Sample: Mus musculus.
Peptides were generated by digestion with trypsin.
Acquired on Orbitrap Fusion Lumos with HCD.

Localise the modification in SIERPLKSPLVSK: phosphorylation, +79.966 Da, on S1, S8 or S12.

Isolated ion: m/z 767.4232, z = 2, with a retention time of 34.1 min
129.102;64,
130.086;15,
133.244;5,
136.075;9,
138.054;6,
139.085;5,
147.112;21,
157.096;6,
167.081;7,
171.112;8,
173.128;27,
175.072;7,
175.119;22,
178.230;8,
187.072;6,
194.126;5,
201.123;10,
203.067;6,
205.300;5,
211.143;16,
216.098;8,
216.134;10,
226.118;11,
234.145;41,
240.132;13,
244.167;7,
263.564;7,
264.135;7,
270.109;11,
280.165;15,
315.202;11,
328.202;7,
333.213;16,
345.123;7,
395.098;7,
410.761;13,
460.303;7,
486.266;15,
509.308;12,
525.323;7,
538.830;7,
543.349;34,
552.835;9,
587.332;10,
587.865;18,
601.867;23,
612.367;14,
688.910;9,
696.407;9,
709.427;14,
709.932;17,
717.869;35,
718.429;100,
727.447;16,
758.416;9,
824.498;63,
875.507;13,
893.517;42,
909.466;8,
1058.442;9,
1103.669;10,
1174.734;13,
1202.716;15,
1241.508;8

When tested against y2 at 234.145, y3 at 333.213 and y5 at 543.349, the placement at S8 holds and the placement at S12 does not. The modification must be on S8, not on S1, to fit b2 at 201.123, b4 at 486.266 and b7 at 824.498. S8 carries the modification: SIERPLKS[Phospho]PLVSK.

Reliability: 0.99
Peak identities:
ion	m/z
p-H3PO4^2	718.429
y1-H2O	129.102
b7	824.498
b8-H3PO4	893.517
y2	234.145
y5	543.349
a2	173.128
b11-H3PO4^2	601.867
y1	147.112
internal PL	211.143
y3	333.213
b11-H3PO4	1202.716
y1-NH3	130.086
b4	486.266
y6-H3PO4	612.367
y3-H2O	315.202
y2-H2O	216.134
b2	201.123
b6	696.407
p-H2O^2	758.416